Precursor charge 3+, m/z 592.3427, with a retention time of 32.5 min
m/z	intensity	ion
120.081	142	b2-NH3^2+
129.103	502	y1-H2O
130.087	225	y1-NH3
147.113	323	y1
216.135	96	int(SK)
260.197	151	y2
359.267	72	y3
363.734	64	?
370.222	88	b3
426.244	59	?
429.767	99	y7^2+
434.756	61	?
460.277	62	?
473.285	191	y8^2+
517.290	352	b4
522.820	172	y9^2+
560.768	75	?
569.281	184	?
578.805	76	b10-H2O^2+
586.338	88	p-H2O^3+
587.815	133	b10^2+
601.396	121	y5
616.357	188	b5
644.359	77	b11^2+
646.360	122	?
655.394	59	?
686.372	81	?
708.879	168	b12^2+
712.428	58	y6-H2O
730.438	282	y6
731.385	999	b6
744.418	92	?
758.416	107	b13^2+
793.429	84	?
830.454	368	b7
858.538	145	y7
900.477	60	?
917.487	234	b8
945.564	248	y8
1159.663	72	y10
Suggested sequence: RVNFVDVSKELEVLK (0.99)
Calculated mass: 1773.9989 Da
Precursor error: +4.2 ppm
Protein: Replication protein A (rpa, Q6LYF9)
Protein positions: 626-640
Stretches of unproven order: R1-N3

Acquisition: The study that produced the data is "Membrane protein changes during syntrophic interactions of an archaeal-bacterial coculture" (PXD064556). Species in the dataset: Nitratidesulfovibrio vulgaris str. Hildenborough and Methanococcus maripaludis S2. Protein digestion was performed with trypsin. MS2 spectra: HCD, acquired on Orbitrap Exploris 480.